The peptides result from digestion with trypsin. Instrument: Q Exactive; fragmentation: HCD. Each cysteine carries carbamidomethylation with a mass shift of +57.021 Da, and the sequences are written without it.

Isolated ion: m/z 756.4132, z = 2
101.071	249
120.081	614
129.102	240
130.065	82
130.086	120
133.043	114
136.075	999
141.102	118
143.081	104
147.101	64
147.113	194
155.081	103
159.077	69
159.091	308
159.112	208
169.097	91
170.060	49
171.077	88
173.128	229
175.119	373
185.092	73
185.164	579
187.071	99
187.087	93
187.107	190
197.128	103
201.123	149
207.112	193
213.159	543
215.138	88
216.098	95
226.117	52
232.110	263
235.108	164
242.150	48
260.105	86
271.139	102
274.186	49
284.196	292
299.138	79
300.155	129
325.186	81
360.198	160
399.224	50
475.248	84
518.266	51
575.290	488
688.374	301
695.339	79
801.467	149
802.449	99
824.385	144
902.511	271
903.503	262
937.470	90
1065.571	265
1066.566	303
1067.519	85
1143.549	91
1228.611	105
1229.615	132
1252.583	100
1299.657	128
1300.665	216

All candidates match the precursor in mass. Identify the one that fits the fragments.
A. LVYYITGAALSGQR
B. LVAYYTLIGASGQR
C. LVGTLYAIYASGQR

(B)
Matched b and y ions: 4 for A, 12 for B and 5 for C.

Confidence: firm
Ion assignments:
* 101.071 = immonium Q
* 136.075 = immonium Y
* 159.077 = internal AS
* 175.119 = y1
* 185.164 = a2
* 197.128 = internal TL-18
* 207.112 = internal AY-28
* 213.159 = b2
* 215.138 = internal TL
* 216.098 = internal GAS
* 235.108 = internal AY
* 242.150 = internal IGA
* 284.196 = b3
* 360.198 = y3
* 518.266 = y5
* 575.290 = y6
* 688.374 = y7
* 801.467 = y8
* 902.511 = y9
* 1065.571 = y10
* 1066.566 = y10 isotope
* 1228.611 = y11
* 1229.615 = y11 isotope
* 1299.657 = y12